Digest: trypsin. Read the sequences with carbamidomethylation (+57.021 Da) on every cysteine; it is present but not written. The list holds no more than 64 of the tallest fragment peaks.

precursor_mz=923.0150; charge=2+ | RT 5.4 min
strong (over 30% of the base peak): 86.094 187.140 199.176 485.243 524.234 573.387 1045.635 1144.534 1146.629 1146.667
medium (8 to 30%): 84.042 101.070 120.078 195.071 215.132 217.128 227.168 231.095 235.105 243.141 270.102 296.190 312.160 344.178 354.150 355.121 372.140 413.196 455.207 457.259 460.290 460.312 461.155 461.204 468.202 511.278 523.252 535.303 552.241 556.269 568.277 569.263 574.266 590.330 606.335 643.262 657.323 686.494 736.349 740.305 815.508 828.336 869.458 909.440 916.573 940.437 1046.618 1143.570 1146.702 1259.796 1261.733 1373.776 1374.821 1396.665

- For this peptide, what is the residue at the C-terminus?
  It is lysine (K).

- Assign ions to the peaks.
  y4 (460.312) | y5 (573.387) | y6 (686.494) | y7 (815.508) | y8 (916.573) | y9 (1045.635) | y10 (1146.667) | y11 (1259.796) | y12 (1373.776) | b2 (215.132) | b4-NH3 (455.207) | b5-H2O (568.277) | b5-NH3 (569.263) | a2 (187.140) | internal ITE (344.178) | internal TELL (457.259) | internal LQEN (485.243) | immonium E-H2O (84.042) | immonium L/I (86.094) | immonium Q (101.070)

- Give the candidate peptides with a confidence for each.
  1. TLQENITETELLSLIK (0.99)

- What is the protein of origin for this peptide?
  Bifunctional protein FolD (folD, A0ABD7CEE1, Helicobacter pylori), residues 74 to 89.

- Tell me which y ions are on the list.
  y4, y5, y6, y7, y8, y9, y10, y11 and y12.

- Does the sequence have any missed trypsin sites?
  No missed sites.

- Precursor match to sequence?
  Expected m/z 923.0144; deviation +0.6 ppm.